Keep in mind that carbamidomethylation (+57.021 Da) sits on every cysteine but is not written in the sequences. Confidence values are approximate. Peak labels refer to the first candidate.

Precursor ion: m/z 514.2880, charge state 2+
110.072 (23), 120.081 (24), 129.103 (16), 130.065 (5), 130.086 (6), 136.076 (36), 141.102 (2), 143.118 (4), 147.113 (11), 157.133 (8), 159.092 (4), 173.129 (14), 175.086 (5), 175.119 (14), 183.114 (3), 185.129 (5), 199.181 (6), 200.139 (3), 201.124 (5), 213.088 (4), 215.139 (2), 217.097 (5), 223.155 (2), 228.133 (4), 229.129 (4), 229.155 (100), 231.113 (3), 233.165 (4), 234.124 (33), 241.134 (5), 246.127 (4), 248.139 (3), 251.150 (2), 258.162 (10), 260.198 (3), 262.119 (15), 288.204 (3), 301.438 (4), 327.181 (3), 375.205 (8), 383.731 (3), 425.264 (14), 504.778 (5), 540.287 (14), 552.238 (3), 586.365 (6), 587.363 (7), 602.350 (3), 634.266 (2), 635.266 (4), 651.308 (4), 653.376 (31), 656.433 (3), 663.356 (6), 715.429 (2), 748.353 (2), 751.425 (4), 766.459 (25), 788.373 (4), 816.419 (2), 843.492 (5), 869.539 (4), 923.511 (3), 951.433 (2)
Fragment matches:
- 175.119: y1
- 288.204: y2
- 425.264: y3
- 540.287: y4
- 653.376: y5
- 766.459: y6
- 383.731: y6 2+
- 262.119: b2
- 375.205: b3
- 234.124: a2
- 110.072: H immonium
- 120.081: F immonium
Best candidate: NFILDHLR
Confidence: confident
Chemical formula: C47H74N14O12
Theoretical neutral mass: 1026.5611 Da
Intensity explained: 36%
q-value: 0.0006

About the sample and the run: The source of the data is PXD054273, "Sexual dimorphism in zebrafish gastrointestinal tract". Organism: Danio rerio. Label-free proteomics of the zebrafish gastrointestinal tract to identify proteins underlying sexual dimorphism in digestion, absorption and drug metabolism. Sample conditions: material: gastrointestinal tract. Proteolytic enzyme: trypsin. The instrument in this experiment was Q Exactive HF; ions were fragmented by HCD.